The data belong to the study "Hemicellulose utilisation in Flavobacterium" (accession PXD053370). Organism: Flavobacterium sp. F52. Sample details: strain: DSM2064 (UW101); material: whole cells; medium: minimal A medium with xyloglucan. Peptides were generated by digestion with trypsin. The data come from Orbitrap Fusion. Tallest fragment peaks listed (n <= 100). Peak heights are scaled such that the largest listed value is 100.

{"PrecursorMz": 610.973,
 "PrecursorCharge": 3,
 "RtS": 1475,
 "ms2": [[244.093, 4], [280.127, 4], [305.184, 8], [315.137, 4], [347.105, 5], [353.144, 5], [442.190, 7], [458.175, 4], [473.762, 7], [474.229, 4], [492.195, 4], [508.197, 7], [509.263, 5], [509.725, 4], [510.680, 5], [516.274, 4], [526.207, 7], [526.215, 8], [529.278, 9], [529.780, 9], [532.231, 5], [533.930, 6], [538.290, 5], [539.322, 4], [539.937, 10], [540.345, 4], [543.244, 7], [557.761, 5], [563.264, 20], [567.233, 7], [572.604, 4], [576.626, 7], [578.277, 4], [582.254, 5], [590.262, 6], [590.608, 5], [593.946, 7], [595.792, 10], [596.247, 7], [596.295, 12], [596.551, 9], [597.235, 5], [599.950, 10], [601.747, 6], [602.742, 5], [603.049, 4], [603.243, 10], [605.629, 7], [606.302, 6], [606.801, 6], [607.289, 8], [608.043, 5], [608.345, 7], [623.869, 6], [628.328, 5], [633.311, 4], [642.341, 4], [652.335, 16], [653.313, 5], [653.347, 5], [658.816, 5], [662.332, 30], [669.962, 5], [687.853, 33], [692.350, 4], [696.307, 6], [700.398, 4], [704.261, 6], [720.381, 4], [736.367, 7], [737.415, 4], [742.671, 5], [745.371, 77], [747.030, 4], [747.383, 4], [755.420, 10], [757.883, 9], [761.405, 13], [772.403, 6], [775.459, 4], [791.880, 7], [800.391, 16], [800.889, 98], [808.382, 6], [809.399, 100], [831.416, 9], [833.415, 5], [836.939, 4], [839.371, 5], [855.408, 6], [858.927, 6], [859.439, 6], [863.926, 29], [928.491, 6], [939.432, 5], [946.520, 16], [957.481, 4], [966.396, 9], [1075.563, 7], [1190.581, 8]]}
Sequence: NVQDAIDEGKVVEETGK 99%
Elemental formula: C76H127N21O31
Theoretical neutral mass: 1829.9007 Da
Order not shown by the fragments: G9-K10, T15-K17
Fragment ions: y15++ 809.399 | y15-NH3++ 800.889 | y14++ 745.371 | y13++ 687.853 | y6 662.332 | y5 563.264 | y12++ 652.335 | y9 946.520 | y15-H2O++ 800.391 | y7 761.405 | y11++ isotope 596.295 | y11++ 595.792 | y15+++ 539.937 | y10-NH3++ 529.780 | y10-H2O++ 529.278 | y11 1190.581 | y3 305.184 | y14-H2O++ 736.367 | y9++ 473.762 | y10 1075.563 | y16++ 858.927 | y10++ 538.290 | internal-QD 244.093